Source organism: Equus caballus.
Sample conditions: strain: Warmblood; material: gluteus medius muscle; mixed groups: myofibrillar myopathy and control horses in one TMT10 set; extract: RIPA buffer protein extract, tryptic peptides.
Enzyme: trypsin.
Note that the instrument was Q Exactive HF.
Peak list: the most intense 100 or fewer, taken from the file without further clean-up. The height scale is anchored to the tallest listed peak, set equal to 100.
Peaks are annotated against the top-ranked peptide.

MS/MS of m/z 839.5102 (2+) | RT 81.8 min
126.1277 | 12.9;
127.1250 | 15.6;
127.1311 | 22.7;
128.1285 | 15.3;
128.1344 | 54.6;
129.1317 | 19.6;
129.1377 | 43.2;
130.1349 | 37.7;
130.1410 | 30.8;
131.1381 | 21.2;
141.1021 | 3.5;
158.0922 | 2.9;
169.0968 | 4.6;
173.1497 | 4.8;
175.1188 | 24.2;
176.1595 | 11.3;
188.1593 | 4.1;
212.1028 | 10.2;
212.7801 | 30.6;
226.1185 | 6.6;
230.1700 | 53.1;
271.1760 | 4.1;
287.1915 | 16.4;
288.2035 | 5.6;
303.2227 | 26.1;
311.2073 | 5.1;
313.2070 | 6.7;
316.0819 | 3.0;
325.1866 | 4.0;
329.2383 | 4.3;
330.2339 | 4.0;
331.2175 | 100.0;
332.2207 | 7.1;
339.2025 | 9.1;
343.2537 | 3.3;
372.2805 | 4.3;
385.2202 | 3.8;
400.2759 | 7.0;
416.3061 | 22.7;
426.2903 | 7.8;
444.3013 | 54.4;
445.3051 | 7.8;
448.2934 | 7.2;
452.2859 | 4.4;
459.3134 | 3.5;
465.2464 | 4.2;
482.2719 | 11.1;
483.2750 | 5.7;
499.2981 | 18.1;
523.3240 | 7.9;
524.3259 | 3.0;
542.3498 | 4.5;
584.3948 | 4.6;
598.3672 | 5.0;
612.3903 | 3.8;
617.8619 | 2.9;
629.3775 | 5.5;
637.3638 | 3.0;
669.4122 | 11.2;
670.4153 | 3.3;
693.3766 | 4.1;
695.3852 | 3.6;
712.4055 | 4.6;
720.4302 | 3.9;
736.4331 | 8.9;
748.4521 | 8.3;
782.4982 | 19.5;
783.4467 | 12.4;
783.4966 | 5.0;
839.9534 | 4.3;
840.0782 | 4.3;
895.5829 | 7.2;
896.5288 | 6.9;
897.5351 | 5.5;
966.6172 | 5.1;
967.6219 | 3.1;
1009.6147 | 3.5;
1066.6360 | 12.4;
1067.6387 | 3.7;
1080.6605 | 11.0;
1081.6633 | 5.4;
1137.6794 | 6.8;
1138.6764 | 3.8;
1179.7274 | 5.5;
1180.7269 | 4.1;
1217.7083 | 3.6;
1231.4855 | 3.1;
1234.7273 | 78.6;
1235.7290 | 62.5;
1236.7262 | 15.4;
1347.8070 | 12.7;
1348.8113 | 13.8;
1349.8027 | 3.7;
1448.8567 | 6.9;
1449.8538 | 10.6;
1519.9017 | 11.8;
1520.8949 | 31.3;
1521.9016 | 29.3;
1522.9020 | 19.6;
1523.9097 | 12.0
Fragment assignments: 126.1277 is reporter ion | 127.1250 is reporter ion | 127.1311 is reporter ion | 128.1285 is reporter ion | 128.1344 is reporter ion | 129.1317 is reporter ion | 129.1377 is reporter ion | 130.1349 is reporter ion | 130.1410 is reporter ion | 131.1381 is reporter ion | 141.1021 is int PA-CO | 158.0922 is y1-NH3 | 169.0968 is int PA | 175.1188 is y1 | 212.1028 is int PN | 226.1185 is int PAG | 230.1700 is cleaved tag | 271.1760 is y2-NH3 | 288.2035 is y2 | 303.2227 is a1 | 325.1866 is int PNL | 331.2175 is b1 | 332.2207 is b1 isotope | 339.2025 is int LPAG | 385.2202 is y3-NH3 | 416.3061 is a2 | 426.2903 is b2-H2O | 444.3013 is b2 | 445.3051 is b2 isotope | 452.2859 is int PAGLL | 482.2719 is y4-NH3 | 483.2750 is y4-NH3 isotope | 499.2981 is y4 | 523.3240 is int PAGLLA | 524.3259 is int PAGLLA isotope | 584.3948 is a4 | 598.3672 is y5 | 612.3903 is b4 | 617.8619 is y12++ | 669.4122 is b5 | 670.4153 is b5 isotope | 695.3852 is y6-NH3 | 712.4055 is y6 | 782.4982 is b6 | 783.4467 is y7 | 783.4966 is b6 isotope | 895.5829 is b7 | 896.5288 is y8 | 897.5351 is y8 isotope | 966.6172 is b8 | 967.6219 is b8 isotope | 1009.6147 is y9 | 1066.6360 is y10 | 1067.6387 is y10 isotope | 1080.6605 is b9 | 1081.6633 is b9 isotope | 1137.6794 is y11 | 1138.6764 is y11 isotope | 1179.7274 is b10 | 1180.7269 is b10 isotope | 1217.7083 is y12-NH3 | 1234.7273 is y12 | 1235.7290 is y12 isotope | 1236.7262 is y12 2nd isotope | 1347.8070 is y13 | 1348.8113 is y13 isotope | 1349.8027 is y13 2nd isotope
Candidate: [TMT6plex]-TLPAGLLANVPNLR (very high)
Modifications: a TMT 6/10/11-plex tag on the N-terminus
Molecular formula: C73[13C]4H133N20[15N]O20
Theoretical neutral mass: 1677.0140 Da
Error: -4.9 ppm
Backbone bonds with an ion: 12 of 13
Species: Equus caballus
Observed mass: 1677.006 Da